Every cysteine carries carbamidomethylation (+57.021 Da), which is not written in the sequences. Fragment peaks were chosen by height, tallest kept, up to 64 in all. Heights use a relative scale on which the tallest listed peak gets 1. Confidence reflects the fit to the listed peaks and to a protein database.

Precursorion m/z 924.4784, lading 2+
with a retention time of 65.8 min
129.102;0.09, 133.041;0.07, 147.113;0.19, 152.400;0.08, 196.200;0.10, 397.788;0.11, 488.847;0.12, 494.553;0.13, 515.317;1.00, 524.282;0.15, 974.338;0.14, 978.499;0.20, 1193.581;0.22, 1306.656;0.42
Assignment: VGGNTLLSQANYDPSAIK (confidence 90%)
Molecular formula: C80H130N22O28 | Mass error: -0.1 ppm | Bonds covered: 5 of 17 | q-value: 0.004
Fragment assignments: 147.11 -> y1 | 515.32 -> y5 | 978.50 -> y9 | 1193.58 -> y11 | 1306.66 -> y12 | 524.28 -> b6-18 | 129.10 -> a2

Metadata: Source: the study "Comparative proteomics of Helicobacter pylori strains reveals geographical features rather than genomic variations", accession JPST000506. Sample conditions: organism: Helicobacter pylori. The proteins underwent trypsin digestion.